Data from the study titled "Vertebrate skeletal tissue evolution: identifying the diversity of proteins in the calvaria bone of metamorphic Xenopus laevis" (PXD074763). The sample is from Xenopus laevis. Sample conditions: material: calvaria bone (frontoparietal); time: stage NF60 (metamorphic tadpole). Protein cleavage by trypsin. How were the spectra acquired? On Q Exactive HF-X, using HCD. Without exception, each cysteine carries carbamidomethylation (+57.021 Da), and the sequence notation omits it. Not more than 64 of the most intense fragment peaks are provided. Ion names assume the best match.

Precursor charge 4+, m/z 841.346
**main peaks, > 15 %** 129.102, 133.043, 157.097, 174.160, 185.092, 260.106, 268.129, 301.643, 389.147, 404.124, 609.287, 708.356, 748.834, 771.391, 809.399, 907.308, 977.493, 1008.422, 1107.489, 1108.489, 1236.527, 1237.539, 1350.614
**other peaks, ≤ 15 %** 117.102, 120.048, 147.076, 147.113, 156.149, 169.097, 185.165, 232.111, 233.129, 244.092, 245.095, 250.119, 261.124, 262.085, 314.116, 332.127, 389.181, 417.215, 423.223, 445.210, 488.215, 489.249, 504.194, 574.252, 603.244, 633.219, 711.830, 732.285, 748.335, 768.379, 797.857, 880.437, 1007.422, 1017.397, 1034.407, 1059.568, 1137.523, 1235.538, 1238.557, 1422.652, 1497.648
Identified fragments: 147.11 is y1; 423.22 is y3; 609.29 is y5; 708.36 is y6; 809.40 is y7; 880.44 is y8; 977.49 is y9; 489.25 is y9++; 1137.52 is y10; 1422.65 is y13; 711.83 is y13++; 260.11 is b2; 389.15 is b3; 488.22 is b4; 603.24 is b5; 732.29 is b6; 1034.41 is b9; 129.10 is y1-H2O; 232.11 is a2; 404.12 is int(CQD); 504.19 is int(PM[Oxidation]CV); 133.04 is imm. C(cam)
Sequence: VCEVDESNTPM[Oxidation]CVCQDPSTCPATVGEFEK
Chance of being right: 0.99
Lower-ranked matches: none found
Chemical formula: C135H212N36O54S5; Monoisotopic mass: 3361.3553 Da; Bonds covered: 15 of 28; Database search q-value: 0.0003; Protein match: SPARC (sparc.S, Q7ZXF8); Taxon: Xenopus laevis; Observed mass: 3361.355 Da; Order not shown by the fragments: V1-C2, S7-T9, P10-D16, P17-T19, G25-E26, F27-E28